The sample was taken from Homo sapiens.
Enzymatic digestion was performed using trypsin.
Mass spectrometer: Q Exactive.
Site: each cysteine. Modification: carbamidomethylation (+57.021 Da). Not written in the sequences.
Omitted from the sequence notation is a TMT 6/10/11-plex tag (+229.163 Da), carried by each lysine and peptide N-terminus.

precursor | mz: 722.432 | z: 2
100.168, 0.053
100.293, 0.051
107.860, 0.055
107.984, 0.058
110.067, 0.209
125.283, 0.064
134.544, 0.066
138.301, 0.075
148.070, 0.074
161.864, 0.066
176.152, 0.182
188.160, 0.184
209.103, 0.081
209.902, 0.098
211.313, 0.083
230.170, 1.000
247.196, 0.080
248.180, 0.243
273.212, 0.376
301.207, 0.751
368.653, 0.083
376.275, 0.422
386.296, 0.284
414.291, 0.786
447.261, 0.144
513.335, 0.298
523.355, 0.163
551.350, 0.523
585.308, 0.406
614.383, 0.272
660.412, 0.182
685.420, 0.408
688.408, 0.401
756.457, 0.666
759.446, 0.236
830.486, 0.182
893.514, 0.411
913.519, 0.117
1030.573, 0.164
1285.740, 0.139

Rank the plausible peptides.
AIHHAATHK (0.99)

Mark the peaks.
  209.103 HA internal
  230.170 tag ion
  273.212 a1
  301.207 b1
  376.275 y1
  386.296 a2
  414.291 b2
  447.261 y6++
  513.335 y2
  523.355 a3
  551.350 b3
  614.383 y3
  660.412 a4
  685.420 y4
  688.408 b4
  756.457 y5
  759.446 b5
  830.486 b6
  893.514 y6
  913.519 b7-H2O
  1030.573 y7

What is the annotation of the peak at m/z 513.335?
Ion: y2. m/z: 513.335. Corresponds to the last 2 residues (HK), charge 1+.

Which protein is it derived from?
Ras and Rab interactor 1 (RIN1, Q13671), residues 164 to 172.